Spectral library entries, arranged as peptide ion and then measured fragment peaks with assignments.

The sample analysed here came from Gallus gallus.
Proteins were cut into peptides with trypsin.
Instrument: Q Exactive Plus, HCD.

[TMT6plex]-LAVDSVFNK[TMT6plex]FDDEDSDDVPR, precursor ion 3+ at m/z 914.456
101.60:5%
101.61:5%
101.64:6%
101.65:9%
112.09:7% imm(R-NH3)
120.08:5% imm(F)
140.08:7%
158.09:6% y1-NH3
175.12:27% y1
175.16:6%
176.16:6%
188.16:7%
212.14:5%
230.17:81% intact tag
255.14:32% y2-NH3
272.17:41% y2
301.21:8%
315.26:18% a1
343.25:34% b1
354.21:5% y3-NH3
371.24:100% y3
376.28:5%
386.30:6% a2
400.27:4%
414.29:27% b2
486.27:44% y4
513.36:14% b3
628.38:49% b4
688.32:45% y6
702.93:10%
715.42:15% b5
716.93:22% b9++
729.43:5%
776.47:6%
786.49:4% a6
790.46:8% b10++
803.35:7% y7
814.48:12% b6
847.97:25% b11++
890.91:6% y13++
905.49:30% b12++
908.47:12%
909.11:10%
932.39:24% y8
961.55:7% b7
964.44:7% y14++
970.01:6% b13++
1027.52:22% b14++
1047.42:19% y9
1057.50:25% y16++
1115.00:7% y17++
1128.55:16% b16++
1162.44:8% y10
1177.56:7% b17-NH3++
1186.07:49% b17++
1200.07:10% y19++
1235.60:7% b18++
1256.61:8%
1283.63:6%
1284.13:12% b19++
1291.65:6%
1292.15:18%
1292.63:42%
1309.52:12% y11
Confidence in the match: 99%

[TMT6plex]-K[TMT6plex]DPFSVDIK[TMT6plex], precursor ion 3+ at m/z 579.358
120.08:1% imm(F)
175.16:1%
176.16:2%
188.16:2%
217.13:2% internal PF-CO
219.15:2%
230.17:14% intact tag
245.13:1% internal PF
247.20:1%
248.18:1%
280.22:3%
294.22:2% b1++
302.73:2%
303.22:2%
315.24:2%
315.74:17%
329.74:2%
332.23:2%
351.23:7%
351.73:100% b2++
376.27:13% y1
400.26:2% b3++
430.30:1%
459.79:10%
473.29:1%
473.79:5% b4++
489.36:19% y2
503.31:3%
508.30:3% b5-H2O++
517.31:5% b5++
544.33:4%
545.33:6%
546.25:2% internal PFSVD
552.84:3%
557.84:1% b6-H2O++
566.84:1% b6++
573.35:1% p-H2O+++
573.69:1% p-H2O+++ M+1
587.43:1% b1
604.39:9% y3
624.35:15% b7++
680.89:1% b8++
702.45:6% b2
753.95:1%
781.46:1%
789.47:7%
789.97:17%
790.47:19%
876.49:1%
877.48:2%
937.55:1% y6
1016.60:1% y7-H2O
1033.60:1% b5
1034.61:19% y7
1090.57:2%
1247.70:2% b7
1421.81:1%
1422.80:2%
Confidence in the match: 99%

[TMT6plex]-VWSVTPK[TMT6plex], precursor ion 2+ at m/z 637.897
102.06:3%
110.07:4%
120.08:3%
125.07:3%
136.08:5%
159.09:4% imm(W)
175.12:3%
175.16:9%
188.16:9%
229.17:3%
230.17:100% intact tag
248.18:5%
301.24:23% a1
315.26:4%
329.24:31% b1
343.26:5%
345.20:29%
359.21:4%
376.28:30% y1
430.29:3%
458.28:10%
473.33:39% y2
480.26:14%
489.36:7%
505.32:3%
508.26:17%
515.32:8% b2
522.28:5%
534.28:3%
574.37:13% y3
585.38:3%
602.35:12% b3
606.37:8%
609.31:25%
615.88:4%
621.34:4%
628.89:7% p-H2O++
652.42:4%
657.37:6%
673.44:6% y4
701.41:8% b4
705.44:5%
706.35:4%
728.45:4%
754.87:3%
756.44:5%
758.44:3%
760.48:7% y5
785.41:5%
802.47:12% b5
816.49:4%
818.51:3%
835.40:4%
898.49:3%
944.53:3%
945.54:5%
946.55:14% y6
963.46:11%
1044.60:3%
1045.62:3%
1076.54:3%
1115.64:7%
1116.64:23%
1117.65:25%
Confidence in the match: 99%

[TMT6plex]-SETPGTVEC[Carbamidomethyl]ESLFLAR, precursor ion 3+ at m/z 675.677
102.06:17% imm(E)
110.07:21%
120.08:28% imm(F)
133.04:22% imm(C(cam))
136.08:18%
155.08:10% internal PG
158.09:8% y1-NH3
175.12:49% y1
176.16:7%
199.07:8%
201.12:13% internal TV
230.17:75% intact tag
238.12:24% internal TPG-H2O
244.07:10%
246.16:18% y2
247.13:8%
248.18:25%
256.13:8% internal TPG
272.07:15% internal EC[Carbamidomethyl]-H2O
290.08:15% internal EC[Carbamidomethyl]
309.19:8%
348.19:8% internal SLF
359.10:13% internal C[Carbamidomethyl]ES-H2O
359.24:24% y3
376.27:45%
377.11:7% internal C[Carbamidomethyl]ES
378.71:13%
392.71:14%
401.71:10%
428.24:33%
442.24:15%
446.24:36% b2
466.30:8%
501.76:8%
506.31:42% y4
519.30:16% a3
529.28:14% b3-H2O
539.34:7%
546.28:8%
547.29:100% b3
565.36:9%
619.39:18% y5
629.34:11%
669.37:8%
669.70:16%
701.37:43% b5
706.42:64% y6
758.38:14%
774.42:18% a6
784.40:68% b6-H2O
802.41:75% b6
817.45:8% y7-H2O
835.46:44% y7
873.48:9% a7
883.47:8% b7-H2O
901.48:25% b7
925.48:8%
934.01:14%
934.50:16%
995.50:59% y8
1030.52:26% b8
1106.52:16% y9-H2O
1124.54:51% y9
1223.59:8%
Confidence in the match: 99%